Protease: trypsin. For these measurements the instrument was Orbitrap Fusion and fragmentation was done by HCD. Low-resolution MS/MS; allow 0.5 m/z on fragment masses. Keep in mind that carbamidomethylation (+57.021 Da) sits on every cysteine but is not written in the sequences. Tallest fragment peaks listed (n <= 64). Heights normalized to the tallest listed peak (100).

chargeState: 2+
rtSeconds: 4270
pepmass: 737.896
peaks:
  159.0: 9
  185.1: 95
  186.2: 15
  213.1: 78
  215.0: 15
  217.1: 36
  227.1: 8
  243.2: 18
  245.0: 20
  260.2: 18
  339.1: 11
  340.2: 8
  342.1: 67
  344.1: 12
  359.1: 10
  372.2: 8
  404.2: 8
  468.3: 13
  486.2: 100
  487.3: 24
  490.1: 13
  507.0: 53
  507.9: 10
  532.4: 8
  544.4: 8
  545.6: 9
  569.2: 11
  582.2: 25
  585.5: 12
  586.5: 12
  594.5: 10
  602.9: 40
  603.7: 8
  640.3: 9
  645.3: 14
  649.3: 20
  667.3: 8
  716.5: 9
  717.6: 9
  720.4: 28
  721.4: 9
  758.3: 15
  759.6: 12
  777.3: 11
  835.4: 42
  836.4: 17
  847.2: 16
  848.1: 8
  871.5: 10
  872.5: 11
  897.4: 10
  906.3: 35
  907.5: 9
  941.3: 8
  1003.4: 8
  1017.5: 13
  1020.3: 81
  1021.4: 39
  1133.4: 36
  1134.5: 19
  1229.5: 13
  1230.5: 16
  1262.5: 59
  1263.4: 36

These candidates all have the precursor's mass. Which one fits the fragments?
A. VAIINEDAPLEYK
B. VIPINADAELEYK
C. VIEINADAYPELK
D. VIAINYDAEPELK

C
b and y ions with a match: 4 for A, 2 for B, 13 for C and 5 for D.

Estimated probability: 99%
Fragment assignments: [(185.1, "a_2+"), (213.1, "b_2+"), (260.2, "y_2+"), (342.1, "b_3+"), (372.2, "y_3-NH3+"), (486.2, "y_4+"), (487.3, "y_4+ iso1"), (569.2, "b_5+"), (640.3, "b_6+"), (649.3, "y_5+"), (720.4, "y_6+"), (721.4, "y_6+ iso1"), (835.4, "y_7+"), (836.4, "y_7+ iso1"), (906.3, "y_8+"), (907.5, "y_8+ iso1"), (1003.4, "y_9-NH3+"), (1020.3, "y_9+"), (1021.4, "y_9+ iso1"), (1133.4, "y_10+"), (1134.5, "y_10+ iso1"), (1262.5, "y_11+"), (1263.4, "y_11+ iso1")]